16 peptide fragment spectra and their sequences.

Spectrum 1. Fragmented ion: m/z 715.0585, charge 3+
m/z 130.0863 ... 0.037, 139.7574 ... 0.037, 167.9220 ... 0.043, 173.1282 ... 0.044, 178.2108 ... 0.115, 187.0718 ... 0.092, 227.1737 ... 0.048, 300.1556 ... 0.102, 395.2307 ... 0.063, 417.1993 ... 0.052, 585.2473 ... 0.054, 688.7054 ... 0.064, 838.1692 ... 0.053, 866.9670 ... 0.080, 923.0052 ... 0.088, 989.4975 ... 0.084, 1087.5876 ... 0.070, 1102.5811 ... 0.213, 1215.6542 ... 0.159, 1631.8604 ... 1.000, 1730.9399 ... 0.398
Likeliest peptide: EGLLVTDTVIILDREQGGSK - 0.90
Identified fragments:
* 989.4975 = y9
* 1102.5811 = y10
* 1215.6542 = y11
* 1631.8604 = y15
* 1730.9399 = y16
* 187.0718 = b2
* 300.1556 = b3
* 130.0863 = y1-NH3
* 395.2307 = b4-H2O
* 227.1737 = int(LL)
* 417.1993 = int(VTDT)

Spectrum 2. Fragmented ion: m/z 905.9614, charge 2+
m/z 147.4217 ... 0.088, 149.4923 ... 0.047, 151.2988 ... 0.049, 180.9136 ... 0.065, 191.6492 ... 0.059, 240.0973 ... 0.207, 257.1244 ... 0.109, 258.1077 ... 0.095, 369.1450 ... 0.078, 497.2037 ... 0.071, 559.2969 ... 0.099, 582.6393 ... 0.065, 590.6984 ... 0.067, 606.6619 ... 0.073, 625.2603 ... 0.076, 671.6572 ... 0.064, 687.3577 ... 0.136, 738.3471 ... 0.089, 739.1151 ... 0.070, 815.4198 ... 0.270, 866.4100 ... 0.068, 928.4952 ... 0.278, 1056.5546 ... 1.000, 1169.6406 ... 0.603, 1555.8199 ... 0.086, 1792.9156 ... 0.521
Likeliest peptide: QQEQQIQLQQQQQR - 0.99
Identified fragments:
* 559.2969 = y4
* 687.3577 = y5
* 815.4198 = y6
* 928.4952 = y7
* 1056.5546 = y8
* 1169.6406 = y9
* 257.1244 = b2
* 240.0973 = b2-NH3
* 369.1450 = b3-NH3
* 497.2037 = b4-NH3
* 625.2603 = b5-NH3
* 738.3471 = b6-NH3
* 866.4100 = b7-NH3
* 258.1077 = int(QE)

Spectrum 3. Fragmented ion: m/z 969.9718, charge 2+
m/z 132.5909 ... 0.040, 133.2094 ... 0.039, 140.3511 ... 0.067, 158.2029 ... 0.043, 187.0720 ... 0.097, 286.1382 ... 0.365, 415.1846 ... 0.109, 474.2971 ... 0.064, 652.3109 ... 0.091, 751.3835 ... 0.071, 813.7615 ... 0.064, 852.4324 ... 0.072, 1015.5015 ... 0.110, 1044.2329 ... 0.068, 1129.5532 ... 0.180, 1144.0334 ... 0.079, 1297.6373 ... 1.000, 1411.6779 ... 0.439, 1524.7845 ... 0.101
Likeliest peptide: DAVELNPANYTVWQYR - 0.99
Identified fragments:
* 652.3109 = y4
* 751.3835 = y5
* 852.4324 = y6
* 1015.5015 = y7
* 1129.5532 = y8
* 1297.6373 = y10
* 1411.6779 = y11
* 1524.7845 = y12
* 187.0720 = b2
* 286.1382 = b3
* 415.1846 = b4

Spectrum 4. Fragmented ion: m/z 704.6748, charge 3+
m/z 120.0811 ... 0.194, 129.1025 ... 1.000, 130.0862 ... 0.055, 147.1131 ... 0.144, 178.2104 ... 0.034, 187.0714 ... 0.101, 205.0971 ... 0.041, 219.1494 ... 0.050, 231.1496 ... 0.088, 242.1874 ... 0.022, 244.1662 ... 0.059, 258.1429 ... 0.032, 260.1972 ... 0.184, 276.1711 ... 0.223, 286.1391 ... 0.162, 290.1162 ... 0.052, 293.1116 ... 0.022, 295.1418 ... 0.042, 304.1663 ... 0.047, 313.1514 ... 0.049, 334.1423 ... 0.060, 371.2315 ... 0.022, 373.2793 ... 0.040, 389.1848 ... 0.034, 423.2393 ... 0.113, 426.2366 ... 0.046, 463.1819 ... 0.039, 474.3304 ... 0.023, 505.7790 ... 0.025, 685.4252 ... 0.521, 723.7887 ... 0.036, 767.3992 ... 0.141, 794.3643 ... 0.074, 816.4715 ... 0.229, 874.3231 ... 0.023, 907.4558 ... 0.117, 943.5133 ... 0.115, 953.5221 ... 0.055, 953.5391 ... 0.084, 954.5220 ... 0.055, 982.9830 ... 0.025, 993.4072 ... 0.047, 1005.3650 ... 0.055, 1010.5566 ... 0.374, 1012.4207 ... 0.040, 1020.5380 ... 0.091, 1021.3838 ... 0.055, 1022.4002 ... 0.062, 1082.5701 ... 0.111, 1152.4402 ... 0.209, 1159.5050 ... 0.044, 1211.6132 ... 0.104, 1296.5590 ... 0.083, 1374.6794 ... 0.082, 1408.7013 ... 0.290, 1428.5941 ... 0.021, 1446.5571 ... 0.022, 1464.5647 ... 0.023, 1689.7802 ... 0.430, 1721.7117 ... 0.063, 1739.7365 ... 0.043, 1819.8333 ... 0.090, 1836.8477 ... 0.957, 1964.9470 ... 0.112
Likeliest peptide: FKFGEEYEEHMPNTILK - 0.99
Identified fragments:
* 147.1131 = y1
* 260.1972 = y2
* 373.2793 = y3
* 474.3304 = y4
* 685.4252 = y6
* 816.4715 = y7
* 953.5221 = y8
* 1082.5701 = y9
* 1211.6132 = y10
* 1374.6794 = y11
* 1689.7802 = y14
* 1836.8477 = y15
* 1964.9470 = y16
* 982.9830 = y16 2+
* 276.1711 = b2
* 423.2393 = b3
* 1159.5050 = b9
* 1296.5590 = b10
* 1739.7365 = b14
* 129.1025 = y1-H2O
* 130.0862 = y1-NH3
* 242.1874 = y2-H2O
* 1819.8333 = y15-NH3
* 1721.7117 = b14-H2O
* 187.0714 = int(GE)
* 205.0971 = int(FG)
* 293.1116 = int(EY)
* 295.1418 = int(PNT-H2O)
* 313.1514 = int(PNT)
* 334.1423 = int(FGE)
* 426.2366 = int(PNTI)
* 463.1819 = int(FGEE)
* 120.0811 = immonium F
* 954.5220 = y8 iso1

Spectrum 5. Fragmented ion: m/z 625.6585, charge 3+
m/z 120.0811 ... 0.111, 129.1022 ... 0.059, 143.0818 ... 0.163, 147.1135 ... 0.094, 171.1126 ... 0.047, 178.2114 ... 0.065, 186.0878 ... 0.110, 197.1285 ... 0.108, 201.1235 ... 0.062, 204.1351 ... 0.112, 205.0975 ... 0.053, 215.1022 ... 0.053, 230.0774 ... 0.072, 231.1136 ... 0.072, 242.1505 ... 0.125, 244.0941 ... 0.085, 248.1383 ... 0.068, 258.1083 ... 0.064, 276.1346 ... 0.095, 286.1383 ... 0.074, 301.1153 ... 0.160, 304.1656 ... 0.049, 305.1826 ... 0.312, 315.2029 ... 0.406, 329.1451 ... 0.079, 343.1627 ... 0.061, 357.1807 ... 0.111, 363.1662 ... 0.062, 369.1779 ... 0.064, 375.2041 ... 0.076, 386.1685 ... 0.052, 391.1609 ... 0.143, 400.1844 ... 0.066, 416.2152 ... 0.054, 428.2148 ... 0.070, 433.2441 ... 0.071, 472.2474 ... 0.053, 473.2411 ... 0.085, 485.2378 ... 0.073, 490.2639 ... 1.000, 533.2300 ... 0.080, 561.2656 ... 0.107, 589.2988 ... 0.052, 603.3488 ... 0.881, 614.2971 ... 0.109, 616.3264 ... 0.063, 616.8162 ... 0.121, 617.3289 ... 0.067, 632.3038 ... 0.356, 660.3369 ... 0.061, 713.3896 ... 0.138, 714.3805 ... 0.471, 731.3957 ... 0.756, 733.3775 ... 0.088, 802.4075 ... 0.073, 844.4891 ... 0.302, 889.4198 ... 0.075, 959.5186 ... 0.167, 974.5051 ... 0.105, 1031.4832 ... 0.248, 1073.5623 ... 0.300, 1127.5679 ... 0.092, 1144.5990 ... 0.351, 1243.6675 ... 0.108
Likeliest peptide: AAVDAGFVANDLQIGQTGK - 0.99
Identified fragments:
* 147.1135 = y1
* 204.1351 = y2
* 305.1826 = y3
* 433.2441 = y4
* 490.2639 = y5
* 603.3488 = y6
* 844.4891 = y8
* 959.5186 = y9
* 1073.5623 = y10
* 1144.5990 = y11
* 1243.6675 = y12
* 143.0818 = b2
* 242.1505 = b3
* 357.1807 = b4
* 428.2148 = b5
* 485.2378 = b6
* 632.3038 = b7
* 802.4075 = b9
* 1031.4832 = b11
* 129.1022 = y1-H2O
* 416.2152 = y4-NH3
* 473.2411 = y5-NH3
* 713.3896 = y7-H2O
* 714.3805 = y7-NH3
* 1127.5679 = y11-NH3
* 614.2971 = b7-H2O
* 171.1126 = int(AV)
* 186.0878 = int(AN)
* 205.0975 = int(GF)
* 215.1022 = int(VD)
* 230.0774 = int(ND)
* 244.0941 = int(DAG)
* 276.1346 = int(AGF)
* 286.1383 = int(AVD)
* 301.1153 = int(AND)
* 304.1656 = int(GFV)
* 343.1627 = int(NDL)
* 375.2041 = int(AGFV)
* 391.1609 = int(DAGF)
* 400.1844 = int(VAND)
* 120.0811 = immonium F

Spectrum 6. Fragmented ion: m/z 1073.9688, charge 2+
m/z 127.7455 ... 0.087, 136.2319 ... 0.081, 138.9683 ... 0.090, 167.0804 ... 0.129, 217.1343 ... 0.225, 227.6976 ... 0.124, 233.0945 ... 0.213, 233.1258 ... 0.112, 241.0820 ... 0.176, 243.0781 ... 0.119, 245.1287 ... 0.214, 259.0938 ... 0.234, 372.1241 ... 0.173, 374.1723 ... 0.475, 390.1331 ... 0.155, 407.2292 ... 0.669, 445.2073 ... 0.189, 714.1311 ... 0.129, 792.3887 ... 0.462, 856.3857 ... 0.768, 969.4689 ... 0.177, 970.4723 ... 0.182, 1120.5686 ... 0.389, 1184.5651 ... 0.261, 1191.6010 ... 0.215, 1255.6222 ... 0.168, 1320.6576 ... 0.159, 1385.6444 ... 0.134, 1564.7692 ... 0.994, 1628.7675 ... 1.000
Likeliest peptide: EMEEPFEASQIGSSAM[Oxidation]PYK - 0.90
Identified fragments:
* 407.2292 = y3
* 856.3857 = y8
* 969.4689 = y9
* 1184.5651 = y11
* 1628.7675 = y15
* 390.1331 = b3
* 792.3887 = y8-CH4SO
* 1120.5686 = y11-CH4SO
* 1191.6010 = y12-CH4SO
* 1564.7692 = y15-CH4SO
* 243.0781 = b2-H2O
* 372.1241 = b3-H2O
* 233.0945 = a2
* 217.1343 = int(PF-CO)
* 241.0820 = int(EE-H2O)
* 245.1287 = int(PF)
* 259.0938 = int(EE)
* 374.1723 = int(EPF)
* 445.2073 = int(PFEA)
* 970.4723 = y9 iso1

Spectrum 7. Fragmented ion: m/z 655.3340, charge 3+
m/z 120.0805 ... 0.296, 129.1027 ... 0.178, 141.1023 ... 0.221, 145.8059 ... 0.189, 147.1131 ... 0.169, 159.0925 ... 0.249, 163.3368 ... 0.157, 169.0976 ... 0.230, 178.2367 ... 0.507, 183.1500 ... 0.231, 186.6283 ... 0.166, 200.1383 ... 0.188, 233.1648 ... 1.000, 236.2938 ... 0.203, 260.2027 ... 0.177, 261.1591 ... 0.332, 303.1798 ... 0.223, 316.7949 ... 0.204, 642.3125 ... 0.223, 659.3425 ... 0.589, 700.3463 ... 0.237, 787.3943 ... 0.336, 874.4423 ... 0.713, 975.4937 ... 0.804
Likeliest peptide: LFVGGLSWETSQENLQR - 0.90
Identified fragments:
* 303.1798 = y2
* 659.3425 = y5
* 787.3943 = y6
* 874.4423 = y7
* 975.4937 = y8
* 261.1591 = b2
* 642.3125 = y5-NH3
* 233.1648 = a2
* 120.0805 = immonium F
* 159.0925 = immonium W

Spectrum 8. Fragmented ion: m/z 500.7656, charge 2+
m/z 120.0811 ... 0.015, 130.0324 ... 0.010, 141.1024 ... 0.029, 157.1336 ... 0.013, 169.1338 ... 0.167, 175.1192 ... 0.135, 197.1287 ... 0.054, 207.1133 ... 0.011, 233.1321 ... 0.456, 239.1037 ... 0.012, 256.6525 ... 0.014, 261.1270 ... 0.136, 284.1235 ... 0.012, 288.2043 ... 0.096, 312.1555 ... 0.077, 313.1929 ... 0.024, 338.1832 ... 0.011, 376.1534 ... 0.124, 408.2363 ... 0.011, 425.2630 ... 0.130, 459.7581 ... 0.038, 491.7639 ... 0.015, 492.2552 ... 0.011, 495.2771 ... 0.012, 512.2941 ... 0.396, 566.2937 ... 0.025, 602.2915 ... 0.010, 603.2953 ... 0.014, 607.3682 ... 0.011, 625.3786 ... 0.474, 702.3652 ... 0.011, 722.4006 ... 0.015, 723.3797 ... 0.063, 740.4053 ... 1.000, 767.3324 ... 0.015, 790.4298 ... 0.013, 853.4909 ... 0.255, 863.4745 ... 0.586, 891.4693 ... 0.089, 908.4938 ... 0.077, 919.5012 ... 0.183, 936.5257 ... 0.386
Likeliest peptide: M[Oxidation]LDLSHIR - 0.99
Identified fragments:
* 175.1192 = y1
* 288.2043 = y2
* 425.2630 = y3
* 512.2941 = y4
* 256.6525 = y4 2+
* 625.3786 = y5
* 313.1929 = y5 2+
* 740.4053 = y6
* 853.4909 = y7
* 261.1270 = b2
* 376.1534 = b3
* 408.2363 = y3-NH3
* 607.3682 = y5-H2O
* 722.4006 = y6-H2O
* 723.3797 = y6-NH3
* 197.1287 = b2-CH4SO
* 312.1555 = b3-CH4SO
* 233.1321 = a2
* 491.7639 = prec-H2O 2+
* 492.2552 = prec-NH3 2+
* 338.1832 = int(LSH)

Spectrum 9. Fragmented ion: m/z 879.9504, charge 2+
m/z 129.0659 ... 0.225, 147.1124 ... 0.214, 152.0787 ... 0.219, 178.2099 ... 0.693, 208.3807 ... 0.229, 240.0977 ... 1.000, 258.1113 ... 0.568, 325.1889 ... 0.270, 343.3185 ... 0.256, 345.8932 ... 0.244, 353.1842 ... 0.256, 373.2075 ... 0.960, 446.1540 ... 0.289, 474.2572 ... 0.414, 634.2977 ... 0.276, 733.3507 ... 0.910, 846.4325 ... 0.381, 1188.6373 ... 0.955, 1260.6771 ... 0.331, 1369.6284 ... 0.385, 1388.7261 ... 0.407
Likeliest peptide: EQIEATQLIVC[Carbamidomethyl]TPEK - 0.99
Identified fragments:
* 147.1124 = y1
* 373.2075 = y3
* 474.2572 = y4
* 634.2977 = y5
* 733.3507 = y6
* 846.4325 = y7
* 1188.6373 = y10
* 1388.7261 = y12
* 258.1113 = b2
* 240.0977 = b2-H2O
* 353.1842 = b3-H2O

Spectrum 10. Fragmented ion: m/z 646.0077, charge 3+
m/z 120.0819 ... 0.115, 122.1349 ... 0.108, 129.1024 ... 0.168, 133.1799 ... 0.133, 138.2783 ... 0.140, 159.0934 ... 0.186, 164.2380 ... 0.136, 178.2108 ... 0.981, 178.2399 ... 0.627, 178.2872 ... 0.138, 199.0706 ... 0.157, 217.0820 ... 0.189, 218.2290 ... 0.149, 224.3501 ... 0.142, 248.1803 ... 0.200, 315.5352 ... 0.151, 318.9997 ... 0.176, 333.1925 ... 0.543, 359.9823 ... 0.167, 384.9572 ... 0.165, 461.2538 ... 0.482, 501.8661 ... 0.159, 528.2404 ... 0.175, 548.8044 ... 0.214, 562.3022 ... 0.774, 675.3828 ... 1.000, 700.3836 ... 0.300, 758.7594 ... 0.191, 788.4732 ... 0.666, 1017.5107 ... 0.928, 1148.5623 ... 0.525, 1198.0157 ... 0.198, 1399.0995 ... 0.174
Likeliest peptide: KLETDLTSEMLLTGAWK - 0.90
Identified fragments:
* 333.1925 = y2
* 461.2538 = y4
* 562.3022 = y5
* 675.3828 = y6
* 788.4732 = y7
* 700.3836 = b6
* 1017.5107 = b9
* 1148.5623 = b10
* 129.1024 = y1-H2O
* 199.0706 = int(TD-H2O)
* 217.0820 = int(TD)
* 159.0934 = immonium W

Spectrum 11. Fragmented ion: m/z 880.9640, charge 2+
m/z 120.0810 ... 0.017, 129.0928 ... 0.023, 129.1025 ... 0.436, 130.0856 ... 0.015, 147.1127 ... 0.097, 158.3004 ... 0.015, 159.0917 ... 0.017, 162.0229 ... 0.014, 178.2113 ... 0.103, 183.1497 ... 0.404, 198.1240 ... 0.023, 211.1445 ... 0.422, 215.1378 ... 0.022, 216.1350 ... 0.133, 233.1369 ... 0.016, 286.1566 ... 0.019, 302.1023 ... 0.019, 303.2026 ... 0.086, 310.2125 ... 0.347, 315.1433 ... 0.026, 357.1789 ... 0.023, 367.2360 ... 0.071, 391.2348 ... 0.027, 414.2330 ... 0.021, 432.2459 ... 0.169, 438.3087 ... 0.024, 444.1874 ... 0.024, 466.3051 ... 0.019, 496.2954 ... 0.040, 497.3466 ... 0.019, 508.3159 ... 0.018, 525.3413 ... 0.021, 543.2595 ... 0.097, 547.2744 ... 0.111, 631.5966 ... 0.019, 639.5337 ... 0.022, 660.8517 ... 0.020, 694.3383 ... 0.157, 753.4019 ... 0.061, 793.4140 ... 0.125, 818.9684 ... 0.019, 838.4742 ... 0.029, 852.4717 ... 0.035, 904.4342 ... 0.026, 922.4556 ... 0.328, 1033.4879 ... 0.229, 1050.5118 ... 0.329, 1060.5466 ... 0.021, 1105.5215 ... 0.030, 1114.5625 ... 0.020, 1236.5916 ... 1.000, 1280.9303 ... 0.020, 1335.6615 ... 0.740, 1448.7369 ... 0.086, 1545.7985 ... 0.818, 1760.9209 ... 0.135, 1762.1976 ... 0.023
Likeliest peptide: SKPIVWQEVFDEGVK - 0.99
Identified fragments:
* 147.1127 = y1
* 303.2026 = y3
* 432.2459 = y4
* 547.2744 = y5
* 694.3383 = y6
* 793.4140 = y7
* 922.4556 = y8
* 1050.5118 = y9
* 1236.5916 = y10
* 1335.6615 = y11
* 1448.7369 = y12
* 1545.7985 = y13
* 216.1350 = b2
* 525.3413 = b5
* 129.1025 = y1-H2O
* 130.0856 = y1-NH3
* 414.2330 = y4-H2O
* 904.4342 = y8-H2O
* 1033.4879 = y9-NH3
* 198.1240 = b2-H2O
* 508.3159 = b5-NH3
* 497.3466 = a5
* 1760.9209 = prec
* 183.1497 = int(PI-CO)
* 211.1445 = int(PI)
* 286.1566 = int(VW)
* 310.2125 = int(PIV)
* 315.1433 = int(WQ)
* 357.1789 = int(QEV)
* 438.3087 = int(KPIV)
* 444.1874 = int(WQE)
* 496.2954 = int(PIVW)
* 543.2595 = int(VWQE)
* 120.0810 = immonium F
* 159.0917 = immonium W

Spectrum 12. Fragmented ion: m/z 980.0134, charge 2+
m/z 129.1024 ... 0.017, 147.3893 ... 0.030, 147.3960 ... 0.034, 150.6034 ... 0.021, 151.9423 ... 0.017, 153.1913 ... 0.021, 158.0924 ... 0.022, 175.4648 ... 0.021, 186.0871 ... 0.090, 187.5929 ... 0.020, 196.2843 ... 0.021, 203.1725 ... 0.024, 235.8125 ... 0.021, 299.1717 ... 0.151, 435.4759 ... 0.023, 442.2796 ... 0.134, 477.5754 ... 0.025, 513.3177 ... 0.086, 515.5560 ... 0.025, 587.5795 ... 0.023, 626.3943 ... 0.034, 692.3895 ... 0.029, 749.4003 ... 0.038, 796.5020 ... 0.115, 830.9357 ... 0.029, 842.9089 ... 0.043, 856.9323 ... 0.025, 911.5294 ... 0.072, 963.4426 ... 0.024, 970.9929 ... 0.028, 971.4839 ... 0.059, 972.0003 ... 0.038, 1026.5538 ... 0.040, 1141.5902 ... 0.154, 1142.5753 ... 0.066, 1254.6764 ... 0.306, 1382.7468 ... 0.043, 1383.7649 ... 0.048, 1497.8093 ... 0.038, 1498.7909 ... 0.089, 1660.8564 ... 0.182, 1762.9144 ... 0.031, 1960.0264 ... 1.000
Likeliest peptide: NALYDKLDDDGIIAPGIR - 0.99
Identified fragments:
* 442.2796 = y4
* 513.3177 = y5
* 626.3943 = y6
* 796.5020 = y8
* 911.5294 = y9
* 1026.5538 = y10
* 1141.5902 = y11
* 1254.6764 = y12
* 1382.7468 = y13
* 1497.8093 = y14
* 749.4003 = y14 2+
* 1660.8564 = y15
* 830.9357 = y15 2+
* 186.0871 = b2
* 299.1717 = b3
* 158.0924 = a2
* 970.9929 = prec-H2O 2+
* 971.4839 = prec-NH3 2+

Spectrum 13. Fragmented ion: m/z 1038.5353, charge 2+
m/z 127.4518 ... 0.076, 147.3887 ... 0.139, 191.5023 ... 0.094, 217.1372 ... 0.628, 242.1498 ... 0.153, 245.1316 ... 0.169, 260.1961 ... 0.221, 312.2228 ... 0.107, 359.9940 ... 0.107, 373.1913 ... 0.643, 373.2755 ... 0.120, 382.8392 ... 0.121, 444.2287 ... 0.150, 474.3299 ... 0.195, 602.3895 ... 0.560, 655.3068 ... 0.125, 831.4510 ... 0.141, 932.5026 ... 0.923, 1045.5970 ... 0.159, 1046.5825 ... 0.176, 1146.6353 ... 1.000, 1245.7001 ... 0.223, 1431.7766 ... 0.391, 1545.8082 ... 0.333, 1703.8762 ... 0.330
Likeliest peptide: MIQASNGEVTITNDGATILK - 0.99
Identified fragments:
* 260.1961 = y2
* 373.2755 = y3
* 474.3299 = y4
* 602.3895 = y6
* 831.4510 = y8
* 932.5026 = y9
* 1045.5970 = y10
* 1146.6353 = y11
* 1245.7001 = y12
* 1431.7766 = y14
* 1545.8082 = y15
* 1703.8762 = y17
* 245.1316 = b2
* 373.1913 = b3
* 444.2287 = b4
* 217.1372 = a2
* 242.1498 = int(IQ)

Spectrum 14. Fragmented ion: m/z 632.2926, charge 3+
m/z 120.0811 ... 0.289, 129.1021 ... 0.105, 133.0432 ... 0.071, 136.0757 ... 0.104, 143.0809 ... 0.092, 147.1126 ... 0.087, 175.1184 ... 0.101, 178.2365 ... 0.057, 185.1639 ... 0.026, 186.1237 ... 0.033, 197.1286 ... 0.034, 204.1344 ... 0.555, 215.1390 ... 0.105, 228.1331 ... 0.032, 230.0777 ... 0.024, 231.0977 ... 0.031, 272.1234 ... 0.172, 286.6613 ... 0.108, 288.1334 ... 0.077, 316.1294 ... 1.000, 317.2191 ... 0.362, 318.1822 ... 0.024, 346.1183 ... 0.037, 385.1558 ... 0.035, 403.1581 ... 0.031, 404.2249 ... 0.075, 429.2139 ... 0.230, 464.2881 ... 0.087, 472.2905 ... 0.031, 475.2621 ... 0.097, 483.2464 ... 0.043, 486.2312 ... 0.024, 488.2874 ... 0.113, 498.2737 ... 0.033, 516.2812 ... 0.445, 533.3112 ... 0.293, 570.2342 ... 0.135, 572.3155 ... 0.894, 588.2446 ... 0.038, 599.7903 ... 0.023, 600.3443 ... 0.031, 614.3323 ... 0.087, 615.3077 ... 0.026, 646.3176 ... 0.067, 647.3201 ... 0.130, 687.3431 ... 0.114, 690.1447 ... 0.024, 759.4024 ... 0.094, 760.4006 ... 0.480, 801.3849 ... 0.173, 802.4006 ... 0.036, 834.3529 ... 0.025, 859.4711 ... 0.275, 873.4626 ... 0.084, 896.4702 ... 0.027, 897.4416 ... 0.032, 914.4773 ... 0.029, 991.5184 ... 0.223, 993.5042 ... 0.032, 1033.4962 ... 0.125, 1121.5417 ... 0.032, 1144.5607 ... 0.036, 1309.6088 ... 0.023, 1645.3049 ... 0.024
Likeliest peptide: EIC[Carbamidomethyl]NAYTELNDPATQR - 0.99
Identified fragments:
* 175.1184 = y1
* 404.2249 = y3
* 475.2621 = y4
* 572.3155 = y5
* 286.6613 = y5 2+
* 687.3431 = y6
* 801.3849 = y7
* 914.4773 = y8
* 1144.5607 = y10
* 588.2446 = b5
* 897.4416 = y8-NH3
* 385.1558 = b3-H2O
* 570.2342 = b5-H2O
* 834.3529 = b7-H2O
* 215.1390 = a2
* 346.1183 = int(C[Carbamidomethyl]NA)
* 133.0432 = immonium C(cam)
* 136.0757 = immonium Y

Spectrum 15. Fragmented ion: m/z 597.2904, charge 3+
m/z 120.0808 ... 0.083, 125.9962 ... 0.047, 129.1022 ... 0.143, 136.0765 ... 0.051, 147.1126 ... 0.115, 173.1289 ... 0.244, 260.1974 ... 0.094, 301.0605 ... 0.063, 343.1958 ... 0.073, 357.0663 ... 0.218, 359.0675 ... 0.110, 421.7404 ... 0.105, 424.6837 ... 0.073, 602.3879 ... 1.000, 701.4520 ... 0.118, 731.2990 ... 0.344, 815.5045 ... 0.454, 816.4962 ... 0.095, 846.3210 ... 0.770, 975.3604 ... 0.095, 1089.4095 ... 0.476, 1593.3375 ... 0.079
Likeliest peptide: AARDDSDDEGGVSLAAIK - 0.90
Identified fragments:
* 147.1126 = y1
* 260.1974 = y2
* 602.3879 = y6
* 701.4520 = y7
* 815.5045 = y9
* 731.2990 = b7
* 846.3210 = b8
* 975.3604 = b9
* 1089.4095 = b11
* 129.1022 = y1-H2O
* 343.1958 = int(SLAA)

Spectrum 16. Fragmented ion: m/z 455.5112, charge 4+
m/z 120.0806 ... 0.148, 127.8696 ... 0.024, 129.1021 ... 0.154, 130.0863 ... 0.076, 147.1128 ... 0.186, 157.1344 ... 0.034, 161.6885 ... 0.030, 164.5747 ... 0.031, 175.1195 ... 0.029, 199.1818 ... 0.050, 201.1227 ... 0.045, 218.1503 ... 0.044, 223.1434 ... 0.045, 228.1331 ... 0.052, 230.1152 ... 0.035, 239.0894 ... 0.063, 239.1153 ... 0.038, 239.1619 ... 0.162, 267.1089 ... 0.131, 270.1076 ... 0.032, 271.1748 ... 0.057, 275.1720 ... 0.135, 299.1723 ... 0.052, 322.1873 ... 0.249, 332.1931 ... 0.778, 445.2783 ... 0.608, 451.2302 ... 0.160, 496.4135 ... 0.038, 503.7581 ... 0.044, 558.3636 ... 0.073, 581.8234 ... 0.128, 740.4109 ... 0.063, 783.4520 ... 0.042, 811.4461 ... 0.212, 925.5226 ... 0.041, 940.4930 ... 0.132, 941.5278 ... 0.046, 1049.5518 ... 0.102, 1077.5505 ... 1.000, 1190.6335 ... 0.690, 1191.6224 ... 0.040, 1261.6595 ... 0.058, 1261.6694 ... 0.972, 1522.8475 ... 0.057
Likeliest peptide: ALHEPERPFLAILGGAK - 0.99
Identified fragments:
* 147.1128 = y1
* 218.1503 = y2
* 275.1720 = y3
* 332.1931 = y4
* 445.2783 = y5
* 223.1434 = y5 2+
* 558.3636 = y6
* 322.1873 = b3
* 451.2302 = b4
* 1077.5505 = b9
* 1190.6335 = b10
* 1261.6694 = b11
* 129.1021 = y1-H2O
* 130.0863 = y1-NH3
* 201.1227 = y2-NH3
* 271.1748 = y6-NH3 2+
* 157.1344 = a2
* 1049.5518 = a9
* 228.1331 = int(LGG)
* 239.1153 = int(HE-CO)
* 267.1089 = int(HE)
* 299.1723 = int(LGGA)
* 740.4109 = int(PERPFL)
* 120.0806 = immonium F

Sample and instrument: The study's record names Spodoptera frugiperda and Trichoplusia ni. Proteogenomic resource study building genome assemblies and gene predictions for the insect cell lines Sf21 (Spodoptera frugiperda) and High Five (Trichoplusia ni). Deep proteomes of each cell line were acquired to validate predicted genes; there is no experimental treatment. Digestion was done with trypsin. Peaks come from MaxQuant's processed lists, in which most multiply charged fragments are given as 1+.